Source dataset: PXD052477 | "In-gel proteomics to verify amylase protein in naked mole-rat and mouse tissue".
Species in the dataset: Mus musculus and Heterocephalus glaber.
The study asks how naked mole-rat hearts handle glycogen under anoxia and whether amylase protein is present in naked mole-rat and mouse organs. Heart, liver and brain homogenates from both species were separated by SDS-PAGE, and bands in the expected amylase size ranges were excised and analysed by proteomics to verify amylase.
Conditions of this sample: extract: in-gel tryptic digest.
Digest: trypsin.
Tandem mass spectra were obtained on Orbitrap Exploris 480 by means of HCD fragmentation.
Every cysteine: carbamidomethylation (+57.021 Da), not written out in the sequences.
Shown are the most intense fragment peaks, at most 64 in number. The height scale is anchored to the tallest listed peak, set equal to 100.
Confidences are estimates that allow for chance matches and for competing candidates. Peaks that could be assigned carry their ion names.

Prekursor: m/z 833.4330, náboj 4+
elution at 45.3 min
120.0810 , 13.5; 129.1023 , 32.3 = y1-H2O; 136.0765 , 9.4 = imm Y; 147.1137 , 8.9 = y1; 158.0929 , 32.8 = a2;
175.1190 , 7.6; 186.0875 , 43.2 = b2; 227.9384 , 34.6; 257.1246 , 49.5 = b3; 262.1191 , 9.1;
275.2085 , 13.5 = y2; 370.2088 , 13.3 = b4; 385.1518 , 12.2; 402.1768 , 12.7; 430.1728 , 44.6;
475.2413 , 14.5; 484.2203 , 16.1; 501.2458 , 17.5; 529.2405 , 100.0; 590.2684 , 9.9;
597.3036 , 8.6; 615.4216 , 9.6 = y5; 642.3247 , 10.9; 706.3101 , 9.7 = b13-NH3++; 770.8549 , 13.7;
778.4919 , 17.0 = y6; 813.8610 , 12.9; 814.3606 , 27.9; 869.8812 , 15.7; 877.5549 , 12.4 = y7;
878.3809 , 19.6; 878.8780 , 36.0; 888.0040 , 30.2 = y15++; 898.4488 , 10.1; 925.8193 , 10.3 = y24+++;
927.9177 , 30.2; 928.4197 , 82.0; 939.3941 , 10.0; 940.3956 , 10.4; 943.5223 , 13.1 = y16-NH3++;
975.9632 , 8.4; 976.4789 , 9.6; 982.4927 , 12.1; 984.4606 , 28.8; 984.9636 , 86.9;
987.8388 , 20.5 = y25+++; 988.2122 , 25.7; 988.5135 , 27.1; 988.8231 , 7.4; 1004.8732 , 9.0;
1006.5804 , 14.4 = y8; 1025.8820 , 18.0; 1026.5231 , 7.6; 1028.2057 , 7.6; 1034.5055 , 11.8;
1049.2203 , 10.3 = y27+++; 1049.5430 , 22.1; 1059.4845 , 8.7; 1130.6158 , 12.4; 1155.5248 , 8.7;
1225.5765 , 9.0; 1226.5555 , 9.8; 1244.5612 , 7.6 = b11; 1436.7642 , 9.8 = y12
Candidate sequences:
#1 NAALWSSHETM[Oxidation]LAQPLKDSDIEVYNIIKK	0.90
Monoisotopic mass: 3329.6966 Da | Precursor mass error: +1.9 ppm | Matched intensity: 29% | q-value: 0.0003 | Protein: Serine hydroxymethyltransferase (Shmt1, G5BMY1) | Species: Heterocephalus glaber | Precursor neutral mass: 3329.703 Da | Residues the ladder does not order: N1-A2, S6-M11, L12-Q14, P15-K17, D18-I21, N25-I27